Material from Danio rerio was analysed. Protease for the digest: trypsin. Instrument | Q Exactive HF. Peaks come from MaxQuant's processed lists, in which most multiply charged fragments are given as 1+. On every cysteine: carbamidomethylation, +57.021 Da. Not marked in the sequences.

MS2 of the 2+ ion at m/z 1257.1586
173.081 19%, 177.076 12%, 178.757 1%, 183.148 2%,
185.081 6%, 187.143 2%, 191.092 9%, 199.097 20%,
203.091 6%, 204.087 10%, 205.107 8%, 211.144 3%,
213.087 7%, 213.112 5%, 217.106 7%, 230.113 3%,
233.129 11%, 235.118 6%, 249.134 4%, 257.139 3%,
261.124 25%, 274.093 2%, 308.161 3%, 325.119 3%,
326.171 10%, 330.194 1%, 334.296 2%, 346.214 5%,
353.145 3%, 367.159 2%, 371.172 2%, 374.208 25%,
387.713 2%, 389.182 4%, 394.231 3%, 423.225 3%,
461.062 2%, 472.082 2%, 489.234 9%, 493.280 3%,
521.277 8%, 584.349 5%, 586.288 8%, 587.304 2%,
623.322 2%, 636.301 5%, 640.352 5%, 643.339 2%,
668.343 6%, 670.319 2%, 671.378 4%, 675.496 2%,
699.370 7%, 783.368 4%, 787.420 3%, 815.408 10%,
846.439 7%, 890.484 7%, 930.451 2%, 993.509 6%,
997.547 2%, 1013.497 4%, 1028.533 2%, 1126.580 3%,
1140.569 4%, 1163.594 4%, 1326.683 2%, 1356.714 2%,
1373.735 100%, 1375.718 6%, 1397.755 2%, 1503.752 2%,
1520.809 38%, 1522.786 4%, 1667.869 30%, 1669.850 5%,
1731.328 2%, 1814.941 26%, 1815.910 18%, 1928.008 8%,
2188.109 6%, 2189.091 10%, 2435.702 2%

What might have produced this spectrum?
DPLPYIFFFPLCLGETLEITK
Confidence: 99%
Runners-up: none

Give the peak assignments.
y8+: 890.484
y10+ +CL: 1163.594
y12+ +PL: 1373.735
y13+ +F: 1520.809
y14+ +F: 1667.869
y15+ +F: 1814.941
y16+ +I: 1928.008
b2+ +DP: 213.087
b3+ +L: 326.171
b4+ +P: 423.225
b5+ +Y: 586.288
b6+ +I: 699.370
b7+ +F: 846.439
b8+ +F: 993.509
b9+ +F: 1140.569
y12-NH3+: 1356.714
b3-H2O+: 308.161
a6+: 671.378
internal PL-CO: 183.148
internal PL: 211.144
internal PY-CO: 233.129
internal PY: 261.124
internal PLC: 371.172
internal LPY: 374.208
internal PYIF: 521.277
internal PLPYI: 584.349
internal PYIFF: 668.343
internal PLCLGE: 670.319
internal PYIFFF: 815.408

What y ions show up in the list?
y8, y10, y12, y13, y14, y15 and y16.

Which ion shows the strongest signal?
m/z 1373.735 is due to y12+, that is, the last 12 residues (PLCLGETLEITK), charge 1+.

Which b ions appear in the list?
b2, b3, b4, b5, b6, b7, b8 and b9.